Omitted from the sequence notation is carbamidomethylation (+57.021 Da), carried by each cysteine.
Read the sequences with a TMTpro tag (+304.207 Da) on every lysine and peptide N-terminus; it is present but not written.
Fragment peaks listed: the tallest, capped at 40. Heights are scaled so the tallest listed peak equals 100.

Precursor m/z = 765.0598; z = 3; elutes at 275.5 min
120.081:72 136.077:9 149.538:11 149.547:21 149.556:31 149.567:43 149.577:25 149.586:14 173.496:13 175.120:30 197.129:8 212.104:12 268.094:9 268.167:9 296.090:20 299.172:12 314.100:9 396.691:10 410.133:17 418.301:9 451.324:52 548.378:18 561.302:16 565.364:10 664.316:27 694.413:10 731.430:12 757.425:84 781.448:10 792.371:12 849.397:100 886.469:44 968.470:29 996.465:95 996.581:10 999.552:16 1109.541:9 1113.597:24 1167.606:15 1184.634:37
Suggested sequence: DEDAGGFIANLEPVALSDR
Confidence: very high
Error: +0.8 ppm; Cleavages seen: 11 of 18; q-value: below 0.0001; From protein: Exosome complex component RRP4 (Exosc2, Q8VBV3); Location: 213-231; Protein's organism: Mus musculus
Annotated peaks:
120.081 72 Imm-F
136.077 9 ?
149.538 11 ?
149.547 21 ?
149.556 31 ?
149.567 43 ?
149.577 25 ?
149.586 14 ?
173.496 13 ?
175.120 30 y1
197.129 8 int(PV)
212.104 12 ?
268.094 9 ?
268.167 9 int(PVA)
296.090 20 ?
299.172 12 int(IAN)
314.100 9 ?
396.691 10 ?
410.133 17 ?
418.301 9 ?
451.324 52 ?
548.378 18 ?
561.302 16 y5
565.364 10 ?
664.316 27 b3
694.413 10 ?
731.430 12 ?
757.425 84 y7
781.448 10 ?
792.371 12 b5
849.397 100 b6
886.469 44 y8
968.470 29 a7
996.465 95 b7
996.581 10 ?
999.552 16 y9
1109.541 9 b8
1113.597 24 y10
1167.606 15 y11-NH3
1184.634 37 y11

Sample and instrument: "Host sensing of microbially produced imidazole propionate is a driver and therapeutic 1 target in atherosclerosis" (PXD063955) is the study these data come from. The sample under study is from Mus musculus. The protease used was trypsin. The instrument in this experiment was Orbitrap Fusion; ions were fragmented by HCD.